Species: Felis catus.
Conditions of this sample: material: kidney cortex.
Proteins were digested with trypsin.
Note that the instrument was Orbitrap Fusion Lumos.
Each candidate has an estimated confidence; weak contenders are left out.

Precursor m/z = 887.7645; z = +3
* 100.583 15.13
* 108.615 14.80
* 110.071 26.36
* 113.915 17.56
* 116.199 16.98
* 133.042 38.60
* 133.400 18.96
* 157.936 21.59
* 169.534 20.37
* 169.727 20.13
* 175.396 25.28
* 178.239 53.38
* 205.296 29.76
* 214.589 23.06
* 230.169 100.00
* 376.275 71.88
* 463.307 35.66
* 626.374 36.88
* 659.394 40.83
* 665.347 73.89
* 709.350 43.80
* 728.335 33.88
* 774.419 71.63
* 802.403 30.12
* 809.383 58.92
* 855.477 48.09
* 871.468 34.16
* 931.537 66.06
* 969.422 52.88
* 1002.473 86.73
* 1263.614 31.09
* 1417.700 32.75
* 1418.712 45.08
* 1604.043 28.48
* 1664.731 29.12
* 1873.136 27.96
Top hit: K(tmt)DVSPDLSC(cam)ADELSEC(cam)YSK(tmt)
Reliability: low, 55%
Lower-ranked matches: (tmt)-KDVSPDLSC(cam)ADELSEC(cam)YSK(tmt), very low, 35%
Source protein: Chloride channel CLIC-like protein 1 (CLCC1, A0ABI7ZH99)
Species: Felis catus
Labelled peaks for the first candidate:
133.042: imm(C(cam))
230.169: intact tag
376.275: y_1
463.307: y_2
626.374: y_3
659.394: b_4
709.350: b_11²⁺
871.468: b_6
1002.473: y_6
1417.700: b_11
1418.712: b_11 isotope